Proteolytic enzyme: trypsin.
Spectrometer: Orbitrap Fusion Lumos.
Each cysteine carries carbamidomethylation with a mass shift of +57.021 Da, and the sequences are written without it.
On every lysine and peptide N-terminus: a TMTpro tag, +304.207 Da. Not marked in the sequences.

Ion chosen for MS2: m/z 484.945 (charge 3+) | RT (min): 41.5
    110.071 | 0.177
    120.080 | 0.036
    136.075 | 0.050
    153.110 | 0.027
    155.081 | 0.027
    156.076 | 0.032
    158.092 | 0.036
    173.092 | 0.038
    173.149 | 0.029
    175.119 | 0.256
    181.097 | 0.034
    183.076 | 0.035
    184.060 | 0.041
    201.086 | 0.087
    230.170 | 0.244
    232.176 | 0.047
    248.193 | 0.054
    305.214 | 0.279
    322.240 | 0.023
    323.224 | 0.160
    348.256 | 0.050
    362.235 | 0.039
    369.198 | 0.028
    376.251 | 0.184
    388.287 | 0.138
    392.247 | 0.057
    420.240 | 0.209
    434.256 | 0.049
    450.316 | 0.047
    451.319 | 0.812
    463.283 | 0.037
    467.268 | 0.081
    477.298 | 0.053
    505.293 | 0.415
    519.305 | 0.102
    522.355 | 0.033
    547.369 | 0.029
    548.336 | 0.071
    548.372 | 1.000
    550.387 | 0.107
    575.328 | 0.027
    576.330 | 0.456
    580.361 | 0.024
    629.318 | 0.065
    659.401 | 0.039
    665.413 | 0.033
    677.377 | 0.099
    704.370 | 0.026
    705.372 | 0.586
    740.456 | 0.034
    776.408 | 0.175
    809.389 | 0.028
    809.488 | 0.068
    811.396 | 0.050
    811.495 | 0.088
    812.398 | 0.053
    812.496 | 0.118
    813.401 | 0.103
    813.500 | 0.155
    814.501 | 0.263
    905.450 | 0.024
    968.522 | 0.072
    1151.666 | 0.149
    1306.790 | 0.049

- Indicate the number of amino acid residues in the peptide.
  8 residues in total.

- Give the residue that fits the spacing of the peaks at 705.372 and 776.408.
  The distance between the peaks is 71.036, which fits the residue mass of alanine (A), 71.037.

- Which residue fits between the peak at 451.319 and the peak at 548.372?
  The match is proline (P): gap 97.053, residue mass 97.053.

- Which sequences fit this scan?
  AEAEAEPK, 99%

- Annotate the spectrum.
  173.09 (int EA-CO); 183.08 (int EA-H2O); 201.09 (int EA); 305.21 (intact tag); 348.26 (a1); 376.25 (b1); 451.32 (y1); 477.30 (a2); 505.29 (b2); 548.34 (a3); 548.37 (y2); 576.33 (b3); 659.40 (y3-H2O); 677.38 (a4); 705.37 (b4); 776.41 (b5); 905.45 (b6)

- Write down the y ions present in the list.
  y1 and y2.

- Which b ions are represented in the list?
  b1, b2, b3, b4, b5 and b6.

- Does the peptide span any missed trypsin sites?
  Zero missed sites.